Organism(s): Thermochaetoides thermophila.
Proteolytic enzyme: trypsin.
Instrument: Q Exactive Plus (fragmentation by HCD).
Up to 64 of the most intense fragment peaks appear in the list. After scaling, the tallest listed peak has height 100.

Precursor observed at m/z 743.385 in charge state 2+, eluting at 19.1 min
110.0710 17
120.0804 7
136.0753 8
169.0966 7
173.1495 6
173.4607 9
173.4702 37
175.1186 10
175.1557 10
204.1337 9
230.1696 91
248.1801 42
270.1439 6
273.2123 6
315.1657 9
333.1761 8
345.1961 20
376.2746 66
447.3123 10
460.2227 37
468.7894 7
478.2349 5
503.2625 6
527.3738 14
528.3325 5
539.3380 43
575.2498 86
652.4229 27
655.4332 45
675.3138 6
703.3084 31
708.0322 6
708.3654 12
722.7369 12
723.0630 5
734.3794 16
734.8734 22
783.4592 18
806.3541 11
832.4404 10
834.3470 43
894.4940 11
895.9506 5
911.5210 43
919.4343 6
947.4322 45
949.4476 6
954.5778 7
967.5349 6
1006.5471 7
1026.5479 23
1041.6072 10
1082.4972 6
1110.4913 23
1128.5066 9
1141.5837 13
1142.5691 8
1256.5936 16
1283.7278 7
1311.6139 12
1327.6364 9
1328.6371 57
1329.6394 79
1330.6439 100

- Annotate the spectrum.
  376.27 -> y1 +K(tmt), 539.34 -> y2 +Y, 652.42 -> y3 +L, 783.46 -> y4 +M, 911.52 -> y5 +Q, 1026.55 -> y6 +D, 1141.58 -> y7 +D, 345.20 -> b1 +(tmt)-D, 460.22 -> b2 +D, 575.25 -> b3 +D, 703.31 -> b4 +Q, 834.35 -> b5 +M, 947.43 -> b6 +L, 1110.49 -> b7 +Y, 894.49 -> y5-17, 675.31 -> a4, 806.35 -> a5, 919.43 -> a6, 1082.50 -> a7, 734.38 -> precursor-18^2+, 734.87 -> precursor-17^2+, 136.08 -> immonium Y, 230.17 -> tag ion

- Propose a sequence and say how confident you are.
  (tmt)-DDDQMLYK(tmt) 99%

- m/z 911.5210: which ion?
  It is y5 at m/z 911.5210: the last 5 residues (QMLYK), charge 1+.

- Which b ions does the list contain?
  b1, b2, b3, b4, b5, b6 and b7.

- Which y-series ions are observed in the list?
  y1, y2, y3, y4, y5, y6 and y7.